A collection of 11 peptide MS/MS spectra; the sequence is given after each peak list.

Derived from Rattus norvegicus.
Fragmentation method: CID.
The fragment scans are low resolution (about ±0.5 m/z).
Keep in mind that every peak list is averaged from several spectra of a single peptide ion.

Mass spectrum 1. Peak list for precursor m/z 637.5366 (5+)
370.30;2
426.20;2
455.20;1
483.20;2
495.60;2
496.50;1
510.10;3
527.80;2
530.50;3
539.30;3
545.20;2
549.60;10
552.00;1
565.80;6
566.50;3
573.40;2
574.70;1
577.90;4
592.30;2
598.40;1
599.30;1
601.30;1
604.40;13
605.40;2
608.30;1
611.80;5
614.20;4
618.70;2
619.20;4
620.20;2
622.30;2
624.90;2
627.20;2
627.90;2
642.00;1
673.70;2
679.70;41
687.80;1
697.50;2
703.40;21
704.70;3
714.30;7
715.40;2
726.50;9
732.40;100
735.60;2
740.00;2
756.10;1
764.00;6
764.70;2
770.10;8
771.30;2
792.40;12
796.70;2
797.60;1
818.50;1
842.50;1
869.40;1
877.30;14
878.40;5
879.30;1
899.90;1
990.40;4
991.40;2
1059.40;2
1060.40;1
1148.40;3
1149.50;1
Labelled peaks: 527.80 (y9++); 604.40 (y15+++); 679.70 (y17+++); 703.40 (y18+++); 732.40 (y19+++); 714.30 (b6+); 877.30 (b7+); 990.40 (b8+); 1148.40 (b10+); 726.50 (y19-NH3+++ or y19-H2O+++); 770.10 (y20+++ or y13++); 715.40 (b6+ iso1); 878.40 (b7+ iso1); 991.40 (b8+ iso1); 1149.50 (b10+ iso1)
Proposed peptide: LPC[Carbamidomethyl]VEDYLSAILNRLC[Carbamidomethyl]VLHEKTPVSEK
Match confidence: confident
Competing matches: none in contention
Organism: Rattus norvegicus

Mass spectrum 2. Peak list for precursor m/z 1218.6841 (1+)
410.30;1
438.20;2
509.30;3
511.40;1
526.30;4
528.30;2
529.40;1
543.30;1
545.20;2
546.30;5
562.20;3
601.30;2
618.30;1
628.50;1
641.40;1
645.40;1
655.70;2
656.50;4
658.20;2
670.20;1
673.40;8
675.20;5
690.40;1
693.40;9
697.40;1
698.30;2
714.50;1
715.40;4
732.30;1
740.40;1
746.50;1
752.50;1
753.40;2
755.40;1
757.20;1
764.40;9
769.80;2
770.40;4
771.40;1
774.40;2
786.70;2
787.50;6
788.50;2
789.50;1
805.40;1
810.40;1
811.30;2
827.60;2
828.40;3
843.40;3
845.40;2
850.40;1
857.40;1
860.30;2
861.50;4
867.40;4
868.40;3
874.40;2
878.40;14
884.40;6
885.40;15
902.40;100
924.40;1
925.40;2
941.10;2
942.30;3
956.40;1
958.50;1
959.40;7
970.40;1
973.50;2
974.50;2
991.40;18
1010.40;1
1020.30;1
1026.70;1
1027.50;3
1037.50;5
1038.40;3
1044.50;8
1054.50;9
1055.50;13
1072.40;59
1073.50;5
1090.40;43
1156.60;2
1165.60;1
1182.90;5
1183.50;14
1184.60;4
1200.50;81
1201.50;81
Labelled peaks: 693.40 (y6+); 764.40 (y7+); 878.40 (y8+); 991.40 (y9+); 1090.40 (y10+); 673.40 (b6+); 902.40 (b8+); 1072.40 (b10+); 1054.50 (b10-H2O+); 1200.50 (parent-H2O+); 1073.50 (b10+ iso1)
Proposed peptide: KVINAFNDGLK
Match confidence: confident
Competing matches: none in contention

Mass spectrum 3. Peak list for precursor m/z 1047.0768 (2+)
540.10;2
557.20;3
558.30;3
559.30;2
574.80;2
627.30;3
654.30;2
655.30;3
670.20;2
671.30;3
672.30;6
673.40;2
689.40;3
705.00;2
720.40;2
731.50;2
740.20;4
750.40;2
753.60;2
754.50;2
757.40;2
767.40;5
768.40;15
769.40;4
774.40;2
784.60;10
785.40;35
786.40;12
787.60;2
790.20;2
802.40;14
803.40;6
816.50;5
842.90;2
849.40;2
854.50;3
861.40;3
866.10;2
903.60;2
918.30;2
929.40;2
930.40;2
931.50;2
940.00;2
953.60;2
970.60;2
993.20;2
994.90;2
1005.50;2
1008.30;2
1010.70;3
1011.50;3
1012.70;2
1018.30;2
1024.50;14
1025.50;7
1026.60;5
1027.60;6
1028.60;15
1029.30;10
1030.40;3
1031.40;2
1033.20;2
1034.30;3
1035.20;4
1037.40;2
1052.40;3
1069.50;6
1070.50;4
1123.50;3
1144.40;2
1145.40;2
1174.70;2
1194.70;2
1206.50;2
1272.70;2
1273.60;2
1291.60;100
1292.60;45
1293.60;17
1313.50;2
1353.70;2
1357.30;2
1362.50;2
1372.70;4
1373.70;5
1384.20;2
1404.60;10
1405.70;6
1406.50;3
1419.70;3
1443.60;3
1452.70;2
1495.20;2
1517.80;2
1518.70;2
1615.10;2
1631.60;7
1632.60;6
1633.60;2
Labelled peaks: 740.20 (y6+); 854.50 (y7+); 1024.50 (y9+); 1123.50 (y10+); 1291.60 (y12+); 1404.60 (y13+); 816.50 (y15++); 689.40 (b6+); 802.40 (b7+); 1069.50 (b10+); 1353.70 (b13+); 558.30 (b5-H2O+); 671.30 (b6-H2O+); 672.30 (b6-NH3+); 785.40 (b7-NH3+); 1052.40 (b10-NH3+); 673.40 (b6-NH3+ iso1); 786.40 (b7-NH3+ iso1); 803.40 (b7+ iso1); 1025.50 (y9+ iso1); 1070.50 (b10+ iso1); 1292.60 (y12+ iso1); 1405.70 (y13+ iso1)
Proposed peptide: LNSFNLIPAVGLNVYSMLK
Match confidence: confident
Competing matches: none in contention

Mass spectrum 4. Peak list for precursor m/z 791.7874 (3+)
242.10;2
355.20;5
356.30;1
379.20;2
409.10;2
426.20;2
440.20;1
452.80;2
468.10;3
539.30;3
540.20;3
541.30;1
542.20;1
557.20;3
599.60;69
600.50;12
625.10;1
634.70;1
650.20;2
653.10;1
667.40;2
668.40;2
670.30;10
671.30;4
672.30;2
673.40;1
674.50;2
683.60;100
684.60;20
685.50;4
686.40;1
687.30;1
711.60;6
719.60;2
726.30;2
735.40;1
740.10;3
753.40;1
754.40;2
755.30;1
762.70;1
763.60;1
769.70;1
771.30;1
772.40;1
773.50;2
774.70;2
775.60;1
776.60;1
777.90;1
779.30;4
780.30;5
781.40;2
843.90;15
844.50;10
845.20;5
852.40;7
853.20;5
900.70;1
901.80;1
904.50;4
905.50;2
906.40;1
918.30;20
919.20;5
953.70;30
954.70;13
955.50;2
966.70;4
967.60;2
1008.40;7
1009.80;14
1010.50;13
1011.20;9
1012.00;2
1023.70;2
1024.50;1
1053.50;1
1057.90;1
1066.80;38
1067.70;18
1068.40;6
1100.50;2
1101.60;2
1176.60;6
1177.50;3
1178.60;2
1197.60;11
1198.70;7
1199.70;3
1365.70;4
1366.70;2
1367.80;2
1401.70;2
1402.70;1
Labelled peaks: 904.50 (y8+); 452.80 (y8++); 1100.50 (y10+); 1197.60 (y11+); 599.60 (y11++); 1365.70 (y13+); 683.60 (y13++); 740.10 (y14++); 918.30 (y17++); 953.70 (y18++); 1009.80 (y19++); 1066.80 (y20++); 242.10 (b2+); 355.20 (b3+); 468.10 (b4+); 539.30 (b5+); 1008.40 (b9+); 1176.60 (b11+); 670.30 (y6+ or b6+); 356.30 (b3+ iso1); 905.50 (y8+ iso1); 1101.60 (y10+ iso1); 1177.50 (b11+ iso1); 1198.70 (y11+ iso1); 1366.70 (y13+ iso1)
Proposed peptide: IQLIAMQPIPAPPVPHPVLADR
Match confidence: confident
Competing matches: none in contention

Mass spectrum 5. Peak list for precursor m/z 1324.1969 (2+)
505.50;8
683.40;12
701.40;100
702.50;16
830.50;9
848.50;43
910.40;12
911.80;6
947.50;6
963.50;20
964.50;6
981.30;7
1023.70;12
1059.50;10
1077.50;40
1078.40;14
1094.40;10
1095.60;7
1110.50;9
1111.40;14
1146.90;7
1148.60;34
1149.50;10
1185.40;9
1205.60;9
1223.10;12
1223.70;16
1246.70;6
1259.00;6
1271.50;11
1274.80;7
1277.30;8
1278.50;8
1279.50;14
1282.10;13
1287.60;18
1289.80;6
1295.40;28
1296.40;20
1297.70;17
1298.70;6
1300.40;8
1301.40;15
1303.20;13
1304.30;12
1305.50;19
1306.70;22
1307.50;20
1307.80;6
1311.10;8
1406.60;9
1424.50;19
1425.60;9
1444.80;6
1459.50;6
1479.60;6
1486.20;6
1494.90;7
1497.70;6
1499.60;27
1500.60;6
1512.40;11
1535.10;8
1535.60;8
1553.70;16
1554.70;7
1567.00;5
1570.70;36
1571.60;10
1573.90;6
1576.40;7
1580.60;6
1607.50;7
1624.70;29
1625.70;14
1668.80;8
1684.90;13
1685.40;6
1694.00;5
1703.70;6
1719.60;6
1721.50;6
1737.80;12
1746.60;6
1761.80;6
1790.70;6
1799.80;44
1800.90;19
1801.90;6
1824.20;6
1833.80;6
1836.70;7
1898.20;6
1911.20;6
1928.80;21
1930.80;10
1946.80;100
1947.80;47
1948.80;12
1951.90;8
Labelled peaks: 701.40 (y6+); 848.50 (y7+); 963.50 (y8+); 1077.50 (y9+); 1148.60 (y10+); 1295.40 (y11+); 1424.50 (y12+); 1553.70 (y13+); 1624.70 (y14+); 1737.80 (y15+); 1836.70 (y16+); 1951.90 (y17+); 910.40 (b9+); 1023.70 (b10+); 1094.40 (b11+); 1223.70 (b12+); 1570.70 (b15+); 1684.90 (b16+); 1799.80 (b17+); 1946.80 (b18+); 683.40 (y6-H2O+); 830.50 (y7-H2O+); 1059.50 (y9-H2O+); 1406.60 (y12-H2O+); 1535.60 (y13-H2O+); 1205.60 (b12-H2O+); 702.50 (y6+ iso1); 964.50 (y8+ iso1); 1078.40 (y9+ iso1); 1095.60 (b11+ iso1); 1149.50 (y10+ iso1); 1296.40 (y11+ iso1); 1425.60 (y12+ iso1); 1554.70 (y13+ iso1); 1571.60 (b15+ iso1); 1625.70 (y14+ iso1); 1800.90 (b17+ iso1); 1947.80 (b18+ iso1)
Proposed peptide: ILSGVILDVIAEEFANDFPVETQK
Match confidence: confident
Competing matches: none in contention
Organism: Rattus norvegicus

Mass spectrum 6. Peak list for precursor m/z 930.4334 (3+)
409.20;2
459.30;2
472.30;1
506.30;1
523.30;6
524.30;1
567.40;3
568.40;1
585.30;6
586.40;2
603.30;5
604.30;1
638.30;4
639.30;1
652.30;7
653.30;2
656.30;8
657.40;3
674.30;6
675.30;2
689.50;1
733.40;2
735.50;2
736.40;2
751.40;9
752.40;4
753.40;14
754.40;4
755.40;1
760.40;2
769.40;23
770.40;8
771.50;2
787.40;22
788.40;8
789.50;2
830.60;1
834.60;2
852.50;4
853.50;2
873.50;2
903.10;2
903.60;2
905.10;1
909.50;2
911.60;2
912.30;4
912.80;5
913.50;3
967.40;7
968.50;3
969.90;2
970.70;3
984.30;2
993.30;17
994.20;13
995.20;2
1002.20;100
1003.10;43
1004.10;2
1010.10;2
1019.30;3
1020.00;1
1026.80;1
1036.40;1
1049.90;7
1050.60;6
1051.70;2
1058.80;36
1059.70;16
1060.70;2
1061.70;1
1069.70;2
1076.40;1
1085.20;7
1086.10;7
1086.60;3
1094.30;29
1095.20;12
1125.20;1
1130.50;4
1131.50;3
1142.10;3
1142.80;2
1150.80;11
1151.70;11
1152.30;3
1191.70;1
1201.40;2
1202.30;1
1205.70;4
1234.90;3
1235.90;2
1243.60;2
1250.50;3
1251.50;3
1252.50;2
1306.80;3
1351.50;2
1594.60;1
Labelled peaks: 409.20 (y3+); 523.30 (y4+); 652.30 (y5+); 753.40 (y6+); 852.50 (y7+); 967.40 (y8+); 1130.50 (y9+); 1002.20 (y17++); 1058.80 (y18++); 1094.30 (y19++); 1150.80 (y20++); 603.30 (b6+); 674.30 (b7+); 787.40 (b8+); 1069.70 (b20++); 585.30 (b6-H2O+); 656.30 (b7-H2O+); 769.40 (b8-H2O+); 993.30 (y17-H2O++ or y17-NH3++); 524.30 (y4+ iso1); 586.40 (b6-H2O+ iso1); 604.30 (b6+ iso1); 653.30 (y5+ iso1); 657.40 (b7-H2O+ iso1); 675.30 (b7+ iso1); 754.40 (y6+ iso1); 770.40 (b8-H2O+ iso1); 788.40 (b8+ iso1); 853.50 (y7+ iso1); 968.50 (y8+ iso1); 1131.50 (y9+ iso1)
Proposed peptide: GTETTLALPM[Oxidation]ASDLELYDVTENSM[Oxidation]R
Match confidence: confident
Competing matches: none in contention

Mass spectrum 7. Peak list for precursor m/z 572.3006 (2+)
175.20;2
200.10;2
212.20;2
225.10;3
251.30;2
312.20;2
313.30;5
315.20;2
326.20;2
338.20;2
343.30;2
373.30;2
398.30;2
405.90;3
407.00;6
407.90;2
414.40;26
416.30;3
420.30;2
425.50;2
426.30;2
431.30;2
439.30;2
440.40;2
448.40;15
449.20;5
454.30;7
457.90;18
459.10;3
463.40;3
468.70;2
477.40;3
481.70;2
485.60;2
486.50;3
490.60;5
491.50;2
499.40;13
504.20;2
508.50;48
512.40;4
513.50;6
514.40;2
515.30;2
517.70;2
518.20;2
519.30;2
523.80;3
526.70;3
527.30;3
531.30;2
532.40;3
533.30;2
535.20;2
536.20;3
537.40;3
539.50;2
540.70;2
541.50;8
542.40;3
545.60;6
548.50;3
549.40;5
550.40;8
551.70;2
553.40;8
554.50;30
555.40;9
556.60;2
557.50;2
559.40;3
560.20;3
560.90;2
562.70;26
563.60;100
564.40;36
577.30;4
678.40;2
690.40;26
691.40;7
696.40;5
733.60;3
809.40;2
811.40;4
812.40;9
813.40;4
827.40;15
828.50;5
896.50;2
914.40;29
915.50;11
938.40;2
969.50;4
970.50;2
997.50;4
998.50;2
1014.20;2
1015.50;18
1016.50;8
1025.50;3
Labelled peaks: 175.20 (y1+); 448.40 (y3+); 577.30 (y4+); 690.40 (y5+); 827.40 (y6+); 414.40 (y6++); 914.40 (y7+); 457.90 (y7++); 1015.50 (y8+); 508.50 (y8++); 454.30 (b4+); 696.40 (b6+); 969.50 (b8+); 431.30 (y3-NH3+); 896.50 (y7-H2O+); 997.50 (y8-H2O+); 499.40 (y8-H2O++); 212.20 (b2-H2O+); 549.40 (b5-H2O+); 550.40 (b5-NH3+); 426.30 (a4+); 563.60 (parent-H2O++); 449.20 (y3+ iso1); 691.40 (y5+ iso1); 915.50 (y7+ iso1); 970.50 (b8+ iso1); 1016.50 (y8+ iso1)
Proposed peptide: KTSHLEC[Carbamidomethyl]IR
Match confidence: confident
Competing matches: none in contention

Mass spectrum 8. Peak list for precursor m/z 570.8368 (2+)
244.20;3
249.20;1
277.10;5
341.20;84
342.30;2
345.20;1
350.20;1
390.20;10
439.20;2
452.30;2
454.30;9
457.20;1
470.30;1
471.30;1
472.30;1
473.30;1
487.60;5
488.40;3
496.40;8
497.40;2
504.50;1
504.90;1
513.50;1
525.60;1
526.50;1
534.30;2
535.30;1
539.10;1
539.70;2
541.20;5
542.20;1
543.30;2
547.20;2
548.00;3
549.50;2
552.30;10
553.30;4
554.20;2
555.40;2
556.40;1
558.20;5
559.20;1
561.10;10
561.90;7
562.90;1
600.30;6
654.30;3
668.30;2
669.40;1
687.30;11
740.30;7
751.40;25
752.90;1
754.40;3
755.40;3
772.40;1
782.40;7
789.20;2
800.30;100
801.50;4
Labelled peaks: 244.20 (y2+); 341.20 (y3+); 454.30 (y4+); 541.20 (y5+); 654.30 (y6+); 751.40 (y7+); 277.10 (b2+); 390.20 (b3+); 600.30 (b5+); 687.30 (b6+); 800.30 (b7+); 782.40 (b7-H2O+); 542.20 (y5+ iso1)
Proposed peptide: IYLPLSLPPQ
Match confidence: confident
Competing matches: none in contention

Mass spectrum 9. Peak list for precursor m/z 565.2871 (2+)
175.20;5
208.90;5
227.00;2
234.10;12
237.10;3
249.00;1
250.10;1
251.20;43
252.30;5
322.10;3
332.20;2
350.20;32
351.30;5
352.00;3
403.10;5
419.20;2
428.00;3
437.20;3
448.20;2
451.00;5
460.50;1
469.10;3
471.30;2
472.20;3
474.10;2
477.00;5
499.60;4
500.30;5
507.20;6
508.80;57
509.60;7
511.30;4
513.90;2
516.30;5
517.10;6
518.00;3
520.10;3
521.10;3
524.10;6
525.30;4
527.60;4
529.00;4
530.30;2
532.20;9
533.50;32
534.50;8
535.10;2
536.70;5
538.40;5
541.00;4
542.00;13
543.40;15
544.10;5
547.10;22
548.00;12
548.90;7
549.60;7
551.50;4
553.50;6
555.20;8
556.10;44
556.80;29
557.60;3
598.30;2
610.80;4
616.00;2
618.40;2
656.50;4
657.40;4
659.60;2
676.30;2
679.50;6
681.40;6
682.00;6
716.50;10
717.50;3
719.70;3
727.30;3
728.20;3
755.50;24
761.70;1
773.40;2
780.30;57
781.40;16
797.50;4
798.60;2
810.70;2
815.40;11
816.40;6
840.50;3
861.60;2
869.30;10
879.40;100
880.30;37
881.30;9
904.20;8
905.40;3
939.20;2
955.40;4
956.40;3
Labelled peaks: 175.20 (y1+); 532.20 (y4+); 780.30 (y6+); 879.40 (y7+); 508.80 (y8++); 251.20 (b2+); 350.20 (b3+); 598.30 (b5+); 727.30 (b6+); 840.50 (b7+); 955.40 (b8+); 234.10 (b2-NH3+); 332.20 (b3-H2O+); 556.10 (parent-H2O++); 351.30 (b3+ iso1); 781.40 (y6+ iso1); 880.30 (y7+ iso1); 956.40 (b8+ iso1)
Proposed peptide: IHVTM[Oxidation]ELDR
Match confidence: confident
Competing matches: none in contention

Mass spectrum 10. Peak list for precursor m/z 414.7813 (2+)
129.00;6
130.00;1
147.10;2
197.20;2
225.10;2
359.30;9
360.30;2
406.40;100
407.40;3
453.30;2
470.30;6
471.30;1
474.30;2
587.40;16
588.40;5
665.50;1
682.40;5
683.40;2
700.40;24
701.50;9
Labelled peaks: 147.10 (y1+); 359.30 (y3+); 587.40 (y5+); 700.40 (y6+); 470.30 (b4+); 129.00 (y1-H2O+); 453.30 (b4-NH3+); 360.30 (y3+ iso1); 471.30 (b4+ iso1); 588.40 (y5+ iso1); 701.50 (y6+ iso1)
Proposed peptide: KIIDIVK
Match confidence: confident
Competing matches: none in contention
Organism: Rattus norvegicus

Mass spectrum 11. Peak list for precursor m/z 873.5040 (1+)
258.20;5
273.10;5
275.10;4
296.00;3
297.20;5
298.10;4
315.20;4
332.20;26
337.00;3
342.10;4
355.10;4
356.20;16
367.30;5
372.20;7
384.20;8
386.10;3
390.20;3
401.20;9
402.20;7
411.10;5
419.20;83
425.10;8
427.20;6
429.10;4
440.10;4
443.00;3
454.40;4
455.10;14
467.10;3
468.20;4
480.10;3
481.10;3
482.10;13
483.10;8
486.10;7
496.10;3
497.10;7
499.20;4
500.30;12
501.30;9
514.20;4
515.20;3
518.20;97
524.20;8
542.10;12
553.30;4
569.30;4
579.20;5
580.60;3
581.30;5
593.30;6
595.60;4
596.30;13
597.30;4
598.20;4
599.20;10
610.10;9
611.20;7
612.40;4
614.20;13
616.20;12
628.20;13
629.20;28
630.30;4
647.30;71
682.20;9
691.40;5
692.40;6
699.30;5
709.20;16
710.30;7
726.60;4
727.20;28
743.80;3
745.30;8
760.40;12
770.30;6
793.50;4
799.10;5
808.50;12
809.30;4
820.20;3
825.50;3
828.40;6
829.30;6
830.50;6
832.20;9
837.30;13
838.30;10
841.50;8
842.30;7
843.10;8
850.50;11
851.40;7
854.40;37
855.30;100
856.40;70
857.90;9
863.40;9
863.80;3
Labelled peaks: 332.20 (y3+); 419.20 (y4+); 518.20 (y5+); 647.30 (y6+); 760.40 (y7+); 356.20 (b3+); 455.10 (b4+); 542.10 (b5+); 599.20 (b6+); 727.20 (b7+); 401.20 (y4-H2O+); 500.30 (y5-H2O+); 629.20 (y6-H2O+); 524.20 (b5-H2O+); 709.20 (b7-H2O+); 855.30 (parent-H2O+); 630.30 (y6-H2O+ iso1); 710.30 (b7-H2O+ iso1)
Proposed peptide: IIEVSGQK
Match confidence: confident
Competing matches: none in contention
Organism: Rattus norvegicus